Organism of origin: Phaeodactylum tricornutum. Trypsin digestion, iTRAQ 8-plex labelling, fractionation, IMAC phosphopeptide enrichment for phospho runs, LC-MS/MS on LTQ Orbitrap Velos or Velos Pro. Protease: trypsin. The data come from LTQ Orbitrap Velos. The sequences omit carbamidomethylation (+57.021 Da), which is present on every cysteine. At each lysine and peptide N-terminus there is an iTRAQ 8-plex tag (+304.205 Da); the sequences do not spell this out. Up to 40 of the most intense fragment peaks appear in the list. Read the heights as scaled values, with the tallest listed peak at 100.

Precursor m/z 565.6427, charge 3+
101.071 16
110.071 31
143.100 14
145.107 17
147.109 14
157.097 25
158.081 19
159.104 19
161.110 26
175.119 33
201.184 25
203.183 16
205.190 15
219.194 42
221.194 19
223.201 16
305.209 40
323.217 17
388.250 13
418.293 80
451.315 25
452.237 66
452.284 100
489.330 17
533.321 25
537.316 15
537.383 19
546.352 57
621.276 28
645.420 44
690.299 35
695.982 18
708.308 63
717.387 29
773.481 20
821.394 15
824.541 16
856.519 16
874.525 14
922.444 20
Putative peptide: IAGVQTLSGTGACR
ID confidence: 0.99
Next best: n/a
Mods: only the fixed ones; Chemical formula: C63[13C]7H123N22[15N]O23S; Calculated monoisotopic mass: 1693.9088 Da; Precursor error: -1.5 ppm; Bond coverage: 9 of 13; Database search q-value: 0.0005; Measured neutral mass: 1693.906 Da
Labelled peaks: 101.07 (Imm-Q) | 175.12 (y1) | 418.29 (b1) | 489.33 (b2) | 546.35 (b3) | 621.28 (y6) | 645.42 (b4) | 690.30 (y7-H2O) | 708.31 (y7) | 773.48 (b5) | 821.39 (y8) | 856.52 (b6-H2O) | 874.53 (b6) | 922.44 (y9)